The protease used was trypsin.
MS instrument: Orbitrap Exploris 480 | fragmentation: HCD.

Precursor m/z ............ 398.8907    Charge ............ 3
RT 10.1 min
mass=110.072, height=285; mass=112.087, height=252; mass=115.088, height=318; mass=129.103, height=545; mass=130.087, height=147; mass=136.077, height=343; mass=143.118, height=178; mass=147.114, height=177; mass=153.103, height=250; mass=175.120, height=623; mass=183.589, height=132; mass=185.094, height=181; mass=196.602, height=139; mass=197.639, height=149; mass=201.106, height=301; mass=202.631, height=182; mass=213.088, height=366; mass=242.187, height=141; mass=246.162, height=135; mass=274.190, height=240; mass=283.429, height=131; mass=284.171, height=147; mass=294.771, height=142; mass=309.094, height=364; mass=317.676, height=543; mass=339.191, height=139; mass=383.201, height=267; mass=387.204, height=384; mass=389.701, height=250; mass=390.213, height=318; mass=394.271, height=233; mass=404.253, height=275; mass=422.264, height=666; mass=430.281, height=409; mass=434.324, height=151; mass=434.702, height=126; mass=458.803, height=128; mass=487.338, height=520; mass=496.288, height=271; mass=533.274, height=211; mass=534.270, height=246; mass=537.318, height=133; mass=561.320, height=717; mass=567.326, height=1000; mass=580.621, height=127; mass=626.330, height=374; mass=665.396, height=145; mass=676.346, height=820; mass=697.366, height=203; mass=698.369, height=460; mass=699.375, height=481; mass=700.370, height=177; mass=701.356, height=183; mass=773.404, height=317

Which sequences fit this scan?
RKHPDMAALR [99%]

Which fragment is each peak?
676.35 is y6, 561.32 is y5, 422.26 is b3, 175.12 is y1, 317.68 is b5++, 430.28 is y4, 387.20 is y7++, 773.40 is y7, 110.07 is imm(H), 404.25 is b3-H2O, 383.20 is b6++, 112.09 is imm(R-NH3), 394.27 is a3, 202.63 is b3-H2O++

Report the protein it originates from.
Uncharacterized protein (C3Y92_01560, A0A4P6HGD2, Solidesulfovibrio carbinolicus), residues 38 to 47.

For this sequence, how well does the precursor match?
+4.3 ppm, based on a calculated m/z of 398.8890.